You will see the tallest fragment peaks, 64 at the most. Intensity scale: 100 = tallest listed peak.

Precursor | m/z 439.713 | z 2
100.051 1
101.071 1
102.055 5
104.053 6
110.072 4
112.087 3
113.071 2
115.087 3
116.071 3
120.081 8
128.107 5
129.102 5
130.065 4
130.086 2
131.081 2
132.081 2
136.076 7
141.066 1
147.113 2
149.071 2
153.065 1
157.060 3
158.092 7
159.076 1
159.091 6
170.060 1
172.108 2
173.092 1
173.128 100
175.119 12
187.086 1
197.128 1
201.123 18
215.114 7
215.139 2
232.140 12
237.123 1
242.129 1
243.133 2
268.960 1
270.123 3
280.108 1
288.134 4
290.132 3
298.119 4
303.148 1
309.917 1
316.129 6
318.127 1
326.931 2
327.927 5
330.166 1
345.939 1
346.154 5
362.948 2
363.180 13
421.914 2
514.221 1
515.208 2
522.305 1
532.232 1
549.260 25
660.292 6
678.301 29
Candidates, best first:
- SLEWMGR | 99%
Modifications: none; Chemical formula: C38H59N11O11S; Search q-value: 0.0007; Protein match: Ig-like domain-containing protein (A0ABK0LKP6); Taxon: Rattus norvegicus; Stretches of unproven order: S1-L2
Assigned peaks: y1 at 175.119; y2 at 232.140; y3 at 363.180; y4 at 549.260; y5 at 678.301; b2 at 201.123; b3 at 330.166; y1-NH3 at 158.092; y2-NH3 at 215.114; y3-NH3 at 346.154; y4-NH3 at 532.232; y5-H2O at 660.292; a2 at 173.128; int. LE-CO at 215.139; int. LE at 243.133; int. EW-CO at 288.134; int. WM-CO at 290.132; int. EW-H2O at 298.119; int. EW at 316.129; int. WM at 318.127; imm E at 102.055; imm M at 104.053; imm R-NH3 at 112.087; imm W at 159.091

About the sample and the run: Sample: Rattus norvegicus. Sample conditions: method: nanoLC-MS/MS, data-dependent acquisition, label-free. Protease for the digest: trypsin.